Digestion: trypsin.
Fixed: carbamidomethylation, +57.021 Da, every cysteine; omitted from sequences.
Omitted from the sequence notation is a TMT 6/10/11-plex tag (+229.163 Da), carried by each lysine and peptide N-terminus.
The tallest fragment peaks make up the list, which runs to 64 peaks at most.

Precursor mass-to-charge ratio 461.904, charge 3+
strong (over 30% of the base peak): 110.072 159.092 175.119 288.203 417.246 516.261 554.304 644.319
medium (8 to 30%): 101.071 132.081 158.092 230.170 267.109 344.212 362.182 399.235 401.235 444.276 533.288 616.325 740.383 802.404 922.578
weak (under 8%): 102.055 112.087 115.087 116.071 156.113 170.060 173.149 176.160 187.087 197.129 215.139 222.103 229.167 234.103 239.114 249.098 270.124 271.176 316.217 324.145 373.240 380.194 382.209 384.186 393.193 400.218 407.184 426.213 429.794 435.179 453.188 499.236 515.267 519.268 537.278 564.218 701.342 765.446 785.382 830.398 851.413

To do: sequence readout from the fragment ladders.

Neutral precursor mass: 1382.690 Da, from m/z 461.904 at charge 3+.

Reading from the C-terminal end, the y series starts at water plus a proton (19.018):
y1 175.119: +156.101 = R
y2 288.203: +113.084 = L/I
y3 417.246: +129.043 = E
y4 554.304: +137.058 = H
y5 740.383: +186.079 = W
From the last y ion to the intact peptide (MH+): 643.31 = an unresolved gap

Here is the b series, read from the N-terminus and starting from a proton (1.007):
b1 344.212: +343.205 = N with the terminal +229.16
b2 401.235: +57.023 = G
b3 516.261: +115.026 = D
b4 644.319: +128.058 = Q
b5 830.398: +186.079 = W

The matching sequence is NGDQWHEIR, which has a calculated mass of 1382.689 Da. Telling L from I takes more than these masses.

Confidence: 99%
Fragment ions: b3 at 516.261 | imm W at 159.092 | imm H at 110.072 | y4 at 554.304 | y2 at 288.203 | b4 at 644.319 | y1 at 175.119 | y3 at 417.246 | int HE at 267.109 | whole tag at 230.170 | b2 at 401.235 | a4 at 616.325 | y1-NH3 at 158.092 | y5-NH3(2+) at 362.182 | b1 at 344.212 | y5 at 740.383 | imm Q at 101.071 | a5 at 802.404 | y3-H2O at 399.235 | int HE-CO at 239.114 | y4-NH3 at 537.278 | b5 at 830.398 | y2-NH3 at 271.176 | int WH at 324.145 | imm R-NH3 at 112.087 | int HE-H2O at 249.098 | int HEI at 380.194 | b3-NH3 at 499.236 | int WHE at 453.188 | a2 at 373.240 | y3-NH3 at 400.218 | int WHE-H2O at 435.179 | a1 at 316.217 | y6-NH3(2+) at 426.213 | y6-NH3 at 851.413 | imm E at 102.055